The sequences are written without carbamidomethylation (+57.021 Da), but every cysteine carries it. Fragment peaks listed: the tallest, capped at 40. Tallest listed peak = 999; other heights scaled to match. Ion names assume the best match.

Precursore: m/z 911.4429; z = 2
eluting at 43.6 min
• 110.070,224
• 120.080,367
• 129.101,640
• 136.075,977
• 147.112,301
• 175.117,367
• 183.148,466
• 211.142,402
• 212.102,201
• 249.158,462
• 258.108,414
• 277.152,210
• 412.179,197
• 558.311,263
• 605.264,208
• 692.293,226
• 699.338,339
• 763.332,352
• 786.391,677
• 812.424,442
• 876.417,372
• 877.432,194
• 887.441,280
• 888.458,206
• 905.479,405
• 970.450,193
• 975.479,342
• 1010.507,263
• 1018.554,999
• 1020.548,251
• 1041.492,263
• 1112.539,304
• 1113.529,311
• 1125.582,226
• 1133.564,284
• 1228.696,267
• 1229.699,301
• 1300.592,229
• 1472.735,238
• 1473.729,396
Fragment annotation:
ion	m/z
y1 +R	175.117
y5	605.264
y6 +S	692.293
y7 +A	763.332
y8 +I	876.417
y9 +V	975.479
b3 +AGE	258.108
y7-CH4SO	699.338
y11-CH4SO	1125.582
b11-H2O	1112.539
imm(F)	120.080
Plausible peptides: {"AGELDFDVVIASPDAM(+15.99)R": "high"}
Modified residues: oxidation on M16
Chemical formula: C78H124N20O28S
Calculated monoisotopic mass: 1820.8615 Da
Mass error: +5.4 ppm
Explained intensity: 25%
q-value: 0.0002
Measured neutral mass: 1820.871 Da
Stretches of unproven order: A1-E3, L4-V8, P13-M16

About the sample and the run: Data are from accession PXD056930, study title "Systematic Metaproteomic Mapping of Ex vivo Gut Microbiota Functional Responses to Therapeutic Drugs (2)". Recorded for this sample: organism: human gut metagenome; material: feces (ex vivo cultured gut microbiota). The enzyme used for digestion was trypsin. Note that the data were acquired on Orbitrap Exploris 480 with HCD fragmentation.